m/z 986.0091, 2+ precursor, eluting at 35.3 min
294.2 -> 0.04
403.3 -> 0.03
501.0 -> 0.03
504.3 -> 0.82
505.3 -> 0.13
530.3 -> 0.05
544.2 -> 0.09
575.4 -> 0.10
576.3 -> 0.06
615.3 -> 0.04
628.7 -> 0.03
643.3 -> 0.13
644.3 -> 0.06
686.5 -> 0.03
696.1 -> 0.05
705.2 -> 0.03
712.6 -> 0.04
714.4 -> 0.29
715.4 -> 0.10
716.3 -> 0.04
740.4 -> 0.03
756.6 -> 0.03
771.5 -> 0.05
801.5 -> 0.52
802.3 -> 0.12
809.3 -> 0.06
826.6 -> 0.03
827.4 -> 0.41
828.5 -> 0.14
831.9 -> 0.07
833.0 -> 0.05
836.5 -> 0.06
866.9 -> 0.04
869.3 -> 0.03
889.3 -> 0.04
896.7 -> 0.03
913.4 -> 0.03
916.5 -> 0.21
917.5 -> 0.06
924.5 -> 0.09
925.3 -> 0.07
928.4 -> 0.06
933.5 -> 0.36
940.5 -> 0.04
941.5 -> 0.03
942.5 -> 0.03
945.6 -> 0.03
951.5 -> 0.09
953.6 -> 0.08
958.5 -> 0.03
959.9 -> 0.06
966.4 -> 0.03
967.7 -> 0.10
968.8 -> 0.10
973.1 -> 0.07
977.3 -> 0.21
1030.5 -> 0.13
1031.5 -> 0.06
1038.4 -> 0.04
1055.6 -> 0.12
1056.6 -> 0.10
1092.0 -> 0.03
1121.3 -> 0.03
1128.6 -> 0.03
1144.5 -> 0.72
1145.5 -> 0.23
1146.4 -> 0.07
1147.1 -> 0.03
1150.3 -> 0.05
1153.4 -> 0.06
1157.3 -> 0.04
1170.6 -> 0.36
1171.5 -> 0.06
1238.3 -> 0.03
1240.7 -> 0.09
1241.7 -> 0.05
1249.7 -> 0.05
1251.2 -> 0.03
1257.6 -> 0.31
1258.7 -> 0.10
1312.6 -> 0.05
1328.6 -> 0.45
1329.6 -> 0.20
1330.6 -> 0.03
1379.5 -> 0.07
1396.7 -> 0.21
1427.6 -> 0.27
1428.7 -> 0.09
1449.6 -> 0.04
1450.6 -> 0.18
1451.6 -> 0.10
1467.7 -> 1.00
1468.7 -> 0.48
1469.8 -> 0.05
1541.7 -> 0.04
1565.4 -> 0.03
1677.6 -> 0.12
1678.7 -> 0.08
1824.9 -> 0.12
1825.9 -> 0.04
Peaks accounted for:
y2 +FK: 294.2
y4 +PI: 504.3
y5 +A: 575.4
y7 +PE: 801.5
y8 +D: 916.5
y9 +N: 1030.5
y10 +N: 1144.5
y11 +I: 1257.6
y12 +A: 1328.6
y13 +V: 1427.6
b5: 544.2
b6 +V: 643.3
b8 +AI: 827.4
b9 +N: 941.5
b10 +N: 1055.6
b11 +D: 1170.6
b13 +PE: 1396.7
b14 +A: 1467.7
b17 +PIF: 1824.9
y11-NH3: 1240.7
b8-H2O: 809.3
b10-NH3: 1038.4
b12-H2O: 1249.7
b13-NH3: 1379.5
b14-H2O: 1449.6
b14-NH3: 1450.6
a4: 403.3
a6: 615.3
b7 or y13 2+: 714.4
p-H2O 2+: 977.3
y4 isotope: 505.3
b6 isotope: 644.3
y7 isotope: 802.3
b8 isotope: 828.5
y8 isotope: 917.5
y9 isotope: 1031.5
b10 isotope: 1056.6
y10 isotope: 1145.5
b11 isotope: 1171.5
y11-NH3 isotope: 1241.7
y11 isotope: 1258.7
y12 isotope: 1329.6
y13 isotope: 1428.7
b14-NH3 isotope: 1451.6
b14 isotope: 1468.7
b17 isotope: 1825.9
Sequence: DSDIIVAINNDPEAPIFK (99%)
Mass error: +2.0 ppm
Bond coverage: 11 of 17
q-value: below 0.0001
Source protein: Acyl-CoA dehydrogenase (acdA_1, A0A6N2YP58)
Residues: 286-303
Taxon: Eubacterium limosum

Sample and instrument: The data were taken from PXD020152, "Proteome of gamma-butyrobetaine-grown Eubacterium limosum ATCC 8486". Material from Eubacterium limosum was analysed. The sample: strain: ATCC 8486; genome: CP019962.1; material: cells; treatment: gamma-butyrobetaine as growth substrate; dose: 50 mM; medium: defined anaerobic low salt medium. Digestion enzyme: trypsin. Instrument of acquisition: Orbitrap Fusion. Expect fragment mass errors of up to 0.5 m/z.